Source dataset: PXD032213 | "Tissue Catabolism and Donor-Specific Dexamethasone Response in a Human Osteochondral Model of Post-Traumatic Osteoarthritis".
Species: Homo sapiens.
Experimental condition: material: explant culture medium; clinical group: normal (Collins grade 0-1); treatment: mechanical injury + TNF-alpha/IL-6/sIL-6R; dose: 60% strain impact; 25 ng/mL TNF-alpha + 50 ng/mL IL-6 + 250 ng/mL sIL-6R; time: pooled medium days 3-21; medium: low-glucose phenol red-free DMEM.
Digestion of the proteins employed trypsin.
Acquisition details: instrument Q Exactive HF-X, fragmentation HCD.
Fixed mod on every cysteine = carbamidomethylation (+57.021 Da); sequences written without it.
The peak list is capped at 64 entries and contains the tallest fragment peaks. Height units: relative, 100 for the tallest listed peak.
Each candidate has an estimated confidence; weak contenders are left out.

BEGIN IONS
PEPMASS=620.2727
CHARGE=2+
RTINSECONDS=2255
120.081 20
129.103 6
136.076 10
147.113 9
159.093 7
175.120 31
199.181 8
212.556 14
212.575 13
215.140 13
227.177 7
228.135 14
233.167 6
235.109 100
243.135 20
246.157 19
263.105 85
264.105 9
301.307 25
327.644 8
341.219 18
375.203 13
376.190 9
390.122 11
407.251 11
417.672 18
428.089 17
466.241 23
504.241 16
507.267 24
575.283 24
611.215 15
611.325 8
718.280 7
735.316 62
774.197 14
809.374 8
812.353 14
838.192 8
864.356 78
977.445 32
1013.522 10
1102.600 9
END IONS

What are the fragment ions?
y1+ 175.120
y2+ 246.157
y3+ 375.203
y4+ 504.241
y5+ 575.283
y6+ 735.316
y7+ 864.356
y8+ 977.445
b2+ 263.105
b3+ 376.190
a2+ 235.109
internal-LE-CO 215.140
internal-LE 243.135
Imm-F 120.081

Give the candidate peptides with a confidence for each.
DFLECAEEAR [99%]